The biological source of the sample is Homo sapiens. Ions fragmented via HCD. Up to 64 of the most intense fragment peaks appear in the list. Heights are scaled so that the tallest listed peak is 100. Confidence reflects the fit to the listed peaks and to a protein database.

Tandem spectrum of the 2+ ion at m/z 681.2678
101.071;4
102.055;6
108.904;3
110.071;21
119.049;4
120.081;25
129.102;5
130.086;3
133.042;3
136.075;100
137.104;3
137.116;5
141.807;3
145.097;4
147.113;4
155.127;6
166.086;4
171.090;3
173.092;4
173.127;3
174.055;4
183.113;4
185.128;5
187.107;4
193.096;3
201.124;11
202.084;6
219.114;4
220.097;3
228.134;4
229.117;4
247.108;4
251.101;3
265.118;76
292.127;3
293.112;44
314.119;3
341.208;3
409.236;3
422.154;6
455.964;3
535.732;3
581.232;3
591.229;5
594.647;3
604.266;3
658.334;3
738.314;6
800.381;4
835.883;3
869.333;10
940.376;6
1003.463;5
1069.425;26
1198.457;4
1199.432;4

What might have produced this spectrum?
YEEAMFHC[Carbamidomethyl]QF, near certain, 99%

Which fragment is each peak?
imm. Q 101.071
imm. E 102.055
imm. H 110.071
imm. F 120.081
imm. C(cam) 133.042
imm. Y 136.075
y1+ 166.086
a2+ 265.118
b2+ 293.112
b3+ 422.154
y4+ 591.229
y5+ 738.314
y6+ 869.333
y7+ 940.376
y8+ 1069.425
y9+ 1198.457